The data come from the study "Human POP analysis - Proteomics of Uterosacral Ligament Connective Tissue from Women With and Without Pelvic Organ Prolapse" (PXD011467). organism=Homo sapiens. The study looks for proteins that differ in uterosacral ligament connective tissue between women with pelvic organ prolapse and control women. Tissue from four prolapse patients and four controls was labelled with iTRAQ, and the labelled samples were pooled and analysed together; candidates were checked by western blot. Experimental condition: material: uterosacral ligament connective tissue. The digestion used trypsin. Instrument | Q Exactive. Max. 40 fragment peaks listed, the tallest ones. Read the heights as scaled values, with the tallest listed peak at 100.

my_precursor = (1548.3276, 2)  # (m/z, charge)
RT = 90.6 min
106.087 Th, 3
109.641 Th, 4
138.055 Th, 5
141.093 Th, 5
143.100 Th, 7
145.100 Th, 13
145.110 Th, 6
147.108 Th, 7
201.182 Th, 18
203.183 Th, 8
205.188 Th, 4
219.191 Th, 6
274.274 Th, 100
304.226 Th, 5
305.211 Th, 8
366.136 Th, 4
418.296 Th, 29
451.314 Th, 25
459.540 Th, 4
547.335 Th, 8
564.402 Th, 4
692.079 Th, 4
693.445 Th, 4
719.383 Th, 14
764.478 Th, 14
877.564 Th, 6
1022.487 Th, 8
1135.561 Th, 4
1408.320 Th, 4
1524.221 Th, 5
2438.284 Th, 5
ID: (itraq8)-LEGDSTDLSDQIAELQAQIAELK(itraq8) (confidence 0.90)
Modified residues: an iTRAQ 8-plex tag on the N-terminus and an iTRAQ 8-plex tag on K23
Chemical formula: C119[13C]14H223N33[15N]2O48
Calculated mass: 3094.6495 Da
Cleavages seen: 10 of 22
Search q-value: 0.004
Protein: Myosin-9 (MYH9, P35579)
Protein's organism: Homo sapiens
Neutral mass: 3094.641 Da
Order taken from the database: G3-D4, S5-D7, S9-Q18
Fragment matches:
106.087 Th, 3 (?)
109.641 Th, 4 (?)
138.055 Th, 5 (?)
141.093 Th, 5 (?)
143.100 Th, 7 (?)
145.100 Th, 13 (?)
145.110 Th, 6 (?)
147.108 Th, 7 (?)
201.182 Th, 18 (?)
203.183 Th, 8 (?)
205.188 Th, 4 (?)
219.191 Th, 6 (?)
274.274 Th, 100 (?)
304.226 Th, 5 (?)
305.211 Th, 8 (tag ion)
366.136 Th, 4 (?)
418.296 Th, 29 (b1)
451.314 Th, 25 (y1)
459.540 Th, 4 (?)
547.335 Th, 8 (b2)
564.402 Th, 4 (y2)
692.079 Th, 4 (?)
693.445 Th, 4 (y3)
719.383 Th, 14 (b4)
764.478 Th, 14 (y4)
877.564 Th, 6 (y5)
1022.487 Th, 8 (b7)
1135.561 Th, 4 (b8)
1408.320 Th, 4 (?)
1524.221 Th, 5 (?)
2438.284 Th, 5 (?)